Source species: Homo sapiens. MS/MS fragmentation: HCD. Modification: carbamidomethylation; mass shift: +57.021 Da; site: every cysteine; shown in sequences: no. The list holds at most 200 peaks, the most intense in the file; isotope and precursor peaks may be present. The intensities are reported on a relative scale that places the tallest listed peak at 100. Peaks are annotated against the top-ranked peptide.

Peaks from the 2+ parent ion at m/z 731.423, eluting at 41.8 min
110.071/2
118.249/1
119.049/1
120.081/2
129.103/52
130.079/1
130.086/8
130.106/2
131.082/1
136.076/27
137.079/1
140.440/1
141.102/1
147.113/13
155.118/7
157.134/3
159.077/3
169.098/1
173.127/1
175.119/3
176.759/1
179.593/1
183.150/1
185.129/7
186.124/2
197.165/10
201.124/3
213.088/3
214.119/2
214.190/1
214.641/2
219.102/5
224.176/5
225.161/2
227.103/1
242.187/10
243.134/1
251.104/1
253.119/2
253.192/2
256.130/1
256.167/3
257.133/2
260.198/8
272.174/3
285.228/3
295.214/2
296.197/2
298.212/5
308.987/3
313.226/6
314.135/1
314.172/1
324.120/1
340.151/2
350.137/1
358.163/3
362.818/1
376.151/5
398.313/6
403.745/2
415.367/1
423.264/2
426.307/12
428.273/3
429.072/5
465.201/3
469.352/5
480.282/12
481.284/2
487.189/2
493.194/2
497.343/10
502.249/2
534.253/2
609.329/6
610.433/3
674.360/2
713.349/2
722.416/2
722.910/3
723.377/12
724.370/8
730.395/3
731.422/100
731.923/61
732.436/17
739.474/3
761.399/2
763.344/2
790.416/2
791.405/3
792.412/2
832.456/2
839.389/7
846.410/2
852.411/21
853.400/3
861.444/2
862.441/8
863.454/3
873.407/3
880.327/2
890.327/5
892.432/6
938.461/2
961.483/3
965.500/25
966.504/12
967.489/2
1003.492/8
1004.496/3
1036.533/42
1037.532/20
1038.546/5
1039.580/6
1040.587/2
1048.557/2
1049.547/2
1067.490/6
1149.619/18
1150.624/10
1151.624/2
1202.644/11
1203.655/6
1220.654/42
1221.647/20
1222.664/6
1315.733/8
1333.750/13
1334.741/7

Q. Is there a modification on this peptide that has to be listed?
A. None.

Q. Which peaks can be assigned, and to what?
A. 147.11 y1 | 260.20 y2 | 423.26 y3 | 480.28 y4 | 609.33 y5 | 723.38 y6 | 852.41 y7 | 965.50 y8 | 1036.53 y9 | 1149.62 y10 | 1220.65 y11 | 1333.75 y12 | 242.19 b2 | 313.23 b3 | 426.31 b4 | 497.34 b5 | 610.43 b6 | 739.47 b7 | 1039.58 b10 | 1202.64 b11 | 1315.73 b12 | 129.10 y1-18 | 130.09 y1-17 | 224.18 b2-18 | 225.16 b2-17 | 295.21 b3-18 | 296.20 b3-17 | 214.19 a2 | 285.23 a3 | 398.31 a4 | 469.35 a5 | 722.42 precursor-18(2+) | 722.91 precursor-17(2+) | 731.42 precursor(2+) | 157.13 int LA-28 | 185.13 int LA | 243.13 int LE | 256.17 int ALA | 298.21 int LAL | 314.17 int ALE | 350.14 int EGY | 136.08 imm. Y | 130.11 y1-18 isotope | 137.08 imm. Y isotope | 481.28 y4 isotope | 731.92 precursor(2+) isotope | 966.50 y8 isotope | 1037.53 y9 isotope | 1040.59 b10 isotope | 1150.62 y10 isotope | 1151.62 y10 2nd isotope | 1203.66 b11 isotope | 1221.65 y11 isotope

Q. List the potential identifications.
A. KLALALENEGYIK 99%

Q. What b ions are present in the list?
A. b2, b3, b4, b5, b6, b7, b10, b11 and b12.

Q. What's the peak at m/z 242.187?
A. It is b2 at m/z 242.187: the first 2 residues (KL), charge 1+.

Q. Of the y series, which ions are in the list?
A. y1, y2, y3, y4, y5, y6, y7, y8, y9, y10, y11 and y12.